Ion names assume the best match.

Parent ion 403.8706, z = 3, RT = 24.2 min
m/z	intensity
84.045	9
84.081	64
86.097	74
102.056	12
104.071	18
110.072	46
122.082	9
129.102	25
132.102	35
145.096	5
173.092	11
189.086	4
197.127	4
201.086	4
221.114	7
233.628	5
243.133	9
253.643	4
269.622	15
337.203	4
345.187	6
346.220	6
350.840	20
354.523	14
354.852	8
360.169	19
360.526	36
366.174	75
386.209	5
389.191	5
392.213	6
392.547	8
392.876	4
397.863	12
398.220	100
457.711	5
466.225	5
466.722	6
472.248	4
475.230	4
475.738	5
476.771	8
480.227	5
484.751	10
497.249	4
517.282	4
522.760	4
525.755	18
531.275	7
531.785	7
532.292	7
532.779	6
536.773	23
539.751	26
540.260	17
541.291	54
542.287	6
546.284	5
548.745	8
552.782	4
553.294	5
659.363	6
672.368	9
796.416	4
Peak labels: 132.102 [y1+], 672.368 [y6+], 472.248 [y8++], 536.773 [y9++], 269.622 [b4++], 475.230 [b8++], 539.751 [b9++], 243.133 [y2-H2O+], 466.225 [b8-H2O++], 466.722 [b8-NH3++], 397.863 [p-H2O+++], 84.045 [immonium E-H2O], 86.097 [immonium L/I], 102.056 [immonium E], 110.072 [immonium H]
Proposed sequence: HERDGRPTEL
Match probability: 0.99
Theoretical neutral mass: 1208.5898 Da; Share of listed intensity explained: 30%; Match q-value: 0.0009; From protein: VIP36-like protein (LMAN2L, Q9H0V9)

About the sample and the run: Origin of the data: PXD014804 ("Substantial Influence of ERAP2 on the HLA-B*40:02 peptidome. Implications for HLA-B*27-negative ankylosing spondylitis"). Organism(s): Homo sapiens. The sample: strain: HMy2.C1R transfected with HLA-B*40:02; material: B lymphoblastoid cells; extract: HLA class I-bound peptides (W6/32 immunoaffinity, acid elution). The workflow contained no protease digestion step. The spectra come from Q Exactive, and fragmentation was by HCD.